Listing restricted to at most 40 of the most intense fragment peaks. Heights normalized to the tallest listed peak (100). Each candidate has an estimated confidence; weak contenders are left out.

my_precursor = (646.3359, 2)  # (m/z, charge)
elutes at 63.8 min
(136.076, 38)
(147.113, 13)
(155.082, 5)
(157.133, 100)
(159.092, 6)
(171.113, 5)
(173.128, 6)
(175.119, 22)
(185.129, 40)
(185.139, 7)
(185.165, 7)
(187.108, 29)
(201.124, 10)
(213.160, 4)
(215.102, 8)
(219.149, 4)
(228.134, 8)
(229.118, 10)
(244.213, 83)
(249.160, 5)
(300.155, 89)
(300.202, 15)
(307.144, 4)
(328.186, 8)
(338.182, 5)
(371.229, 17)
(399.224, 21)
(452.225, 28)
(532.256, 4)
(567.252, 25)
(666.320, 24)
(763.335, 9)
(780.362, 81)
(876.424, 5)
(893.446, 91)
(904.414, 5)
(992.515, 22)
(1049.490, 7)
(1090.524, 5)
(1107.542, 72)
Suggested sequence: AIDVLNVDNYR
Confidence: 99%
Calculated monoisotopic mass: 1290.6568 Da | Share of listed intensity explained: 82% | Cleavages seen: 9 of 10 | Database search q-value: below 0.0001 | From protein: Glycogen debranching enzyme, putative (EHI_098360, C4LXB9) | Location: 362-372 | Neutral mass: 1290.657 Da
Identified fragments: 157.13 (a2), 893.45 (y7), 300.16 (b3), 780.36 (y6), 1107.54 (y9), 185.13 (b2), 136.08 (imm(Y)), 187.11 (int. DV-CO), 452.23 (y3), 567.25 (y4), 666.32 (y5), 992.52 (y8), 175.12 (y1), 399.22 (b4), 371.23 (a4), 201.12 (int. ID-CO), 229.12 (int. ID), 763.34 (y6-NH3), 215.10 (int. DV), 228.13 (int. LN), 328.19 (int. IDV), 185.17 (int. VL-CO), 1090.52 (y9-NH3), 876.42 (y7-NH3), 338.18 (y2), 213.16 (int. VL)

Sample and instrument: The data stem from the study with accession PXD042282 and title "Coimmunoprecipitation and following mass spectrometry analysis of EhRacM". Sample from Entamoeba histolytica HM-1:IMSS. Sample conditions: strain: HM-1:IMSS; material: trophozoites; genotype: HA-EhRacM overexpression; treatment: DSP crosslinking; medium: BIS medium; extract: anti-HA co-immunoprecipitation eluate. Proteins were digested with trypsin. The peptides were measured on Orbitrap Fusion Lumos.